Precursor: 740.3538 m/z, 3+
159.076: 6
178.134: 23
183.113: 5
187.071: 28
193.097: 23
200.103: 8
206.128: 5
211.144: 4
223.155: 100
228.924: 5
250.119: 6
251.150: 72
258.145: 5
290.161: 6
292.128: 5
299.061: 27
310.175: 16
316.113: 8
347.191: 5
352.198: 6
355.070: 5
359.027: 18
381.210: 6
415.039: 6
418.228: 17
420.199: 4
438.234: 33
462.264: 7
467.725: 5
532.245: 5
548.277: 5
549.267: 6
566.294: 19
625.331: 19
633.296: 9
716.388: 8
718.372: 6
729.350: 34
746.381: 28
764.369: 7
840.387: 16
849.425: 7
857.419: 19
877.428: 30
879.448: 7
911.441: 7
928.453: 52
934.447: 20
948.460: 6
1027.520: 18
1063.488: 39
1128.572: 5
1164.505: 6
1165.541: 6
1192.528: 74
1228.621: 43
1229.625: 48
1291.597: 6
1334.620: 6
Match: DDRVFLMGEEVAQYQGAYK (prob. 0.99)
Formula: C98H147N25O32S | Calculated monoisotopic mass: 2218.0365 Da | Error: +1.4 ppm | Matched intensity: 49% | Backbone bonds with an ion: 13 of 18 | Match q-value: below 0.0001 | Protein match: Pyruvate dehydrogenase E1 component subunit beta (CCNA_01800, A0A0H3C950) | Location: 145-163 | Precursor neutral mass: 2218.040 Da
Explained peaks: 159.076 [int GE-CO], 187.071 [int GE], 200.103 [int AQ], 292.128 [int QY], 310.175 [y2], 316.113 [int GEE], 381.210 [y3], 438.234 [y4], 467.725 [b8 2+], 532.245 [b9 2+], 549.267 [y5-NH3], 566.294 [y5], 633.296 [b5], 729.350 [y6], 746.381 [b6], 840.387 [y7-NH3], 849.425 [a7], 857.419 [y7], 877.428 [b7], 911.441 [y8-NH3], 928.453 [y8], 934.447 [b8], 1027.520 [y9], 1063.488 [b9], 1192.528 [b10], 1291.597 [b11]
Looks chimeric with: HITTFYGQLAAEK/2 at m/z 739.89, with 251.150 [b2], 347.191 [y3], 352.198 [b3], 418.228 [y4], 716.388 [y7], 948.460 [b8], 1228.621 [y11]

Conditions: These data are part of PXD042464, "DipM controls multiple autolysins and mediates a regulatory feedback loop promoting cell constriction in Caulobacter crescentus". The sample was prepared from Caulobacter vibrioides. Sample details: strain: NA1000 derivative; material: cells; extract: anti-FLAG co-immunoprecipitation after formaldehyde crosslinking. The enzyme used for digestion was trypsin. Peptides were fragmented with HCD and the spectra were recorded on Q Exactive Plus.